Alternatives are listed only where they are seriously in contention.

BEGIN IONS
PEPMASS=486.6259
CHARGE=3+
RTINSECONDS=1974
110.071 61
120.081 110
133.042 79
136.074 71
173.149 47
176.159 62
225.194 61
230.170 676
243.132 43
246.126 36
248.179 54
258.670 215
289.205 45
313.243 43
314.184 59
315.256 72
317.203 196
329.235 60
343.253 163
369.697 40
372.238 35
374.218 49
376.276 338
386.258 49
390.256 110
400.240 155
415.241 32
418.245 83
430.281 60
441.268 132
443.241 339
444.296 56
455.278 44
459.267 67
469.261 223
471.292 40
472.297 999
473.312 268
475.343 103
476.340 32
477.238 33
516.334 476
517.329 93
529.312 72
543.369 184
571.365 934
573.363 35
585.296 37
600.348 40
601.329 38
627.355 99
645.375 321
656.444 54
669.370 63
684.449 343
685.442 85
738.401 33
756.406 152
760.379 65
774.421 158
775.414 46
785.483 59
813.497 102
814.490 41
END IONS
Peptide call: [+229.1629]-IEVLEEGT[-18.0106]K[+229.1629]
Confidence: fairly high
Modified residues: a TMT 6/10/11-plex tag on the N-terminus, dehydration on T8 and a TMT 6/10/11-plex tag on K9 | Formula: C60[13C]8H114N12[15N]2O20 | Theoretical neutral mass: 1456.8543 Da | Precursor error: +1.1 ppm | Explained intensity: 58% | Bonds covered: 7 of 8 | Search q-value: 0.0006 | Protein: Serpin E3 (SERPINE3, A8MV23) | Measured neutral mass: 1456.856 Da | Residues whose order the peaks leave open: G7-T8
Peak identities:
230.170	tag ion
243.132	int LE
258.670	y3++
314.184	y4-H2O++
315.256	a1
343.253	b1
376.276	y1
472.297	b2
516.334	y3
543.369	a3
571.365	b3
645.375	y4
684.449	b4
756.406	y5-H2O
774.421	y5
813.497	b5

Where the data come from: The sample comes from Homo sapiens. Experimental condition: material: vitreous humor. The digesting enzyme was trypsin. MS instrument: Orbitrap Exploris 480 | fragmentation: HCD.